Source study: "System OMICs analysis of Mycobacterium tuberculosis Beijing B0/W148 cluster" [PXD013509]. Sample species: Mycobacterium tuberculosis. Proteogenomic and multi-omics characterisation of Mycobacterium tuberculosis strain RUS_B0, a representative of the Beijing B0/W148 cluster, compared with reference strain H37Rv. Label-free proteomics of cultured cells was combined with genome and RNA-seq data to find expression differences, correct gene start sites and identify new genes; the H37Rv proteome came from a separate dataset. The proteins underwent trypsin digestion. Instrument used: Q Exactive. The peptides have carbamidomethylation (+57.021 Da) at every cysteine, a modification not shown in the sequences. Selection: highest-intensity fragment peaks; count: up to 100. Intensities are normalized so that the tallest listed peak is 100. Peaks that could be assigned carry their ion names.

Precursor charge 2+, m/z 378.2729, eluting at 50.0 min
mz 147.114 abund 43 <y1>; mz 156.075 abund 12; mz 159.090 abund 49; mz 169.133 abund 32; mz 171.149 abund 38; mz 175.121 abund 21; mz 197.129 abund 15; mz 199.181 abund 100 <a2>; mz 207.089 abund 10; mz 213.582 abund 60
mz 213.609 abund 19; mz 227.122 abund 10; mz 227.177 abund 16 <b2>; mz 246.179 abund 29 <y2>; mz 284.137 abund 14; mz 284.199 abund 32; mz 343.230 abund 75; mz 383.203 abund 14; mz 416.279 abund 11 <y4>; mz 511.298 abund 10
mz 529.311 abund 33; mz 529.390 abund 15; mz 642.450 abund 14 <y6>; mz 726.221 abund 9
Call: ILLGLVK (98%)
Elemental formula: C37H70N8O8; Monoisotopic mass: 754.5317 Da; Share of listed intensity explained: 31%; Protein's organism: Mycobacterium tuberculosis; Measured neutral mass: 754.531 Da; Residues whose order the peaks leave open: G4-L5